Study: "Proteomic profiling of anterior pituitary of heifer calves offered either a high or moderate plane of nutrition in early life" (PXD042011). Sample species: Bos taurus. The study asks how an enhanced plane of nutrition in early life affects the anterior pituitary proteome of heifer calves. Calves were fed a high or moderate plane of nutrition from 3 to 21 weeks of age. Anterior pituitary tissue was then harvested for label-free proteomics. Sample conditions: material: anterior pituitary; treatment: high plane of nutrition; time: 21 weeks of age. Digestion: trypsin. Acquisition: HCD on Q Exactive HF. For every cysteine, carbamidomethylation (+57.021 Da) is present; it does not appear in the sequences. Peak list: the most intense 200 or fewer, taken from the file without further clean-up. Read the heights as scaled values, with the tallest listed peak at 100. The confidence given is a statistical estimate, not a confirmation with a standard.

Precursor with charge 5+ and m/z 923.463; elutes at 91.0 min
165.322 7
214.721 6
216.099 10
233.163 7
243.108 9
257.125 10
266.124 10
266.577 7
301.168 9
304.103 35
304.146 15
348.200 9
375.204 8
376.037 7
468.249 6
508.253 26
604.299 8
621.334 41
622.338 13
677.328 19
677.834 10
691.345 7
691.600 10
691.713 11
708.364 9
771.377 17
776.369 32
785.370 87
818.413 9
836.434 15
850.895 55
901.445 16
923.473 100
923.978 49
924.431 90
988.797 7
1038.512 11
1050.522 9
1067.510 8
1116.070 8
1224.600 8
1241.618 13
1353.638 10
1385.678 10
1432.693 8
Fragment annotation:
| m/z | ion |
|---|---|
| 1241.62 | y10 |
| 1224.60 | y21^2+ |
| 266.12 | b2 +HQ |
| 508.25 | b4 +EL |
| 621.33 | b5 +L |
| 708.36 | b6 +S |
| 836.43 | b7 +Q |
| 1353.64 | b11 |
| 677.33 | b11^2+ |
| 1050.52 | y18-NH3^2+ |
| 604.30 | b5-NH3 |
| 691.35 | b6-NH3 |
| 818.41 | b7-H2O |
| 375.20 | internal NFI |
| 622.34 | b5 M+1 |
| 677.83 | b11^2+ M+1 |
Top candidate: HQELLSQQQNFILATQSAQAFLDQHGHSLTPEEQQLLQEK
Estimated probability: 0.60
Alternative assignments: other 0.40